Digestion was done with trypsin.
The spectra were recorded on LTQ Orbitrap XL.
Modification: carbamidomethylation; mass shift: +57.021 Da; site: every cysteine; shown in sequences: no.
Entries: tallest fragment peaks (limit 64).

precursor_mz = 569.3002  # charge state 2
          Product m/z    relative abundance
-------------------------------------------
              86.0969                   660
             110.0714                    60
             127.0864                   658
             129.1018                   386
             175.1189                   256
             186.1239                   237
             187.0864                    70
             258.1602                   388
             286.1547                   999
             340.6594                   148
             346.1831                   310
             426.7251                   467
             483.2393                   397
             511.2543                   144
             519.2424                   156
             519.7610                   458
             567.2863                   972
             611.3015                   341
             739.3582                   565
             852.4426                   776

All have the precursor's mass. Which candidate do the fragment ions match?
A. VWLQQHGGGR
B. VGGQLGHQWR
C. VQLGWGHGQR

Which one? A, VWLQQHGGGR.

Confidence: high
Peak annotations: imm. L/I = 86.0969 | imm. H = 110.0714 | y_1 = 175.1189 | a_2 = 258.1602 | b_2 = 286.1547 | y_4 = 346.1831 | y_8++ = 426.7251 | y_5 = 483.2393 | y_9-NH3++ = 511.2543 | y_9++ = 519.7610 | y_6 = 611.3015 | y_7 = 739.3582 | y_8 = 852.4426